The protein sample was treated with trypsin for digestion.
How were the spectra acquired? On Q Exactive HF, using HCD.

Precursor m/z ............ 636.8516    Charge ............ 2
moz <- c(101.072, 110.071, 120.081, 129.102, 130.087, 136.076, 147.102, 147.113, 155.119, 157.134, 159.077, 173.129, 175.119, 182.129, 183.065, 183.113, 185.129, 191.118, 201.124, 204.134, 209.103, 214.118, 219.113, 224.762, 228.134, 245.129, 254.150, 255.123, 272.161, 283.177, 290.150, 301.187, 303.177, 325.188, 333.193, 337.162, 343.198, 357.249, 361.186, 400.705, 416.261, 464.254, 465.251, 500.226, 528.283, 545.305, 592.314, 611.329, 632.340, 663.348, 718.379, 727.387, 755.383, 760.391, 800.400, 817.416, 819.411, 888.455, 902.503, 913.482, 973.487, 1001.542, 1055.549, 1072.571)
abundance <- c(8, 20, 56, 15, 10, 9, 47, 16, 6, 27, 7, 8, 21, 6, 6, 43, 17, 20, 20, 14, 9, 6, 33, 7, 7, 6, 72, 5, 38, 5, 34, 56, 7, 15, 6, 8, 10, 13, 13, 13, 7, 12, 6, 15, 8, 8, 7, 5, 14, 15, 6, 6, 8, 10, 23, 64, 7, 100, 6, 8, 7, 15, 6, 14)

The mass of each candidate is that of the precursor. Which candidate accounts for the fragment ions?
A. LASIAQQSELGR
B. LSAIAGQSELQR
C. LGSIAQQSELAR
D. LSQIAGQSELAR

Best fit: B
Ion types: b and y; matched: 6 for A, 12 for B, 1 for C and 4 for D.

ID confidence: near certain, 99%
Ion assignments: Imm-Q = 101.072 | int. AI-CO = 157.134 | int. SA = 159.077 | a_2 = 173.129 | y_1 = 175.119 | b_2-H2O = 183.113 | int. AI = 185.129 | b_2 = 201.124 | b_3-H2O = 254.150 | b_3 = 272.161 | y_2 = 303.177 | int. SAIA = 343.198 | y_7-NH3++ = 400.705 | y_3 = 416.261 | y_4-NH3 = 528.283 | y_4 = 545.305 | y_5 = 632.340 | y_6 = 760.391 | y_7-NH3 = 800.400 | y_7 = 817.416 | y_8 = 888.455 | y_9 = 1001.542 | y_10-NH3 = 1055.549 | y_10 = 1072.571
Probably mixed in: FAAAIHAQYPGK/2 at m/z 637.34, with y_1 = 147.113 | y_2 = 204.134 | b_2 = 219.113 | b_3 = 290.150 | y_3 = 301.187 | b_4 = 361.186 | y_4 = 464.254 | y_5 = 592.314 | b_6 = 611.329 | y_6 = 663.348 | b_9 = 973.487